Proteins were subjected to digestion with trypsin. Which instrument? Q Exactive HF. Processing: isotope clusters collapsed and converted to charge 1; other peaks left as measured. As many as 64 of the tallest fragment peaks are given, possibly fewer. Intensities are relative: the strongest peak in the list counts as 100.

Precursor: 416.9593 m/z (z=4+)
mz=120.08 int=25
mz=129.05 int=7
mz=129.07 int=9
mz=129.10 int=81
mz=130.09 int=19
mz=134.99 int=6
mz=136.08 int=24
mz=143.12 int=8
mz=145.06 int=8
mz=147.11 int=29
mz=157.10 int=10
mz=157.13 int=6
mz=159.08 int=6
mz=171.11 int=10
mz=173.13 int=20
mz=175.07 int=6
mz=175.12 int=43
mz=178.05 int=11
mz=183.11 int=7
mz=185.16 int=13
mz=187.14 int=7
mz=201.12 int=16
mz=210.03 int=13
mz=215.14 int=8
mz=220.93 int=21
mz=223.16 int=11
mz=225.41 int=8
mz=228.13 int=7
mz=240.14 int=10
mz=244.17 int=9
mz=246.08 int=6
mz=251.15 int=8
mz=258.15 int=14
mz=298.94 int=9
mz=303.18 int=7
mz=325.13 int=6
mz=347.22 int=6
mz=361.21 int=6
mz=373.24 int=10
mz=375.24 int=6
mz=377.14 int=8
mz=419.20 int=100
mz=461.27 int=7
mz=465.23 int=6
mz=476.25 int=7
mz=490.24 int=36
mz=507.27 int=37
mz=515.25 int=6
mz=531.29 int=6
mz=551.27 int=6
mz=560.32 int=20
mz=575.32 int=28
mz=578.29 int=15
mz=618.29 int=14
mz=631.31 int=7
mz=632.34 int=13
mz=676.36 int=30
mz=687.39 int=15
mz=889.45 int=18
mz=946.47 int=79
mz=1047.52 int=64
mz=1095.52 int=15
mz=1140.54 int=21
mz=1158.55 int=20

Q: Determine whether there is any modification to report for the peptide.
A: No.

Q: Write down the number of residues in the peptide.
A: Residues: 14.

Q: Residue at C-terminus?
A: Arginine, i.e. R.

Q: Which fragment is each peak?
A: 120.08 imm(F); 175.12 y1; 303.18 y2; 419.20 b3; 465.23 y8-NH3^2+; 490.24 b4; 515.25 y9-H2O^2+; 531.29 y4; 687.39 y5; 889.45 y7; 946.47 y8; 1047.52 y9; 1158.55 y10-NH3

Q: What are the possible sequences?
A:
  RFDAQTGSDREVQR | 99%

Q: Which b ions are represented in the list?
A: b3 and b4.

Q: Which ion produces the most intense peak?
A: Peak at m/z 419.20, assigned b3: the first 3 residues (RFD), charge 1+.

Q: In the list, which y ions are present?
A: y1, y2, y4, y5, y7, y8 and y9.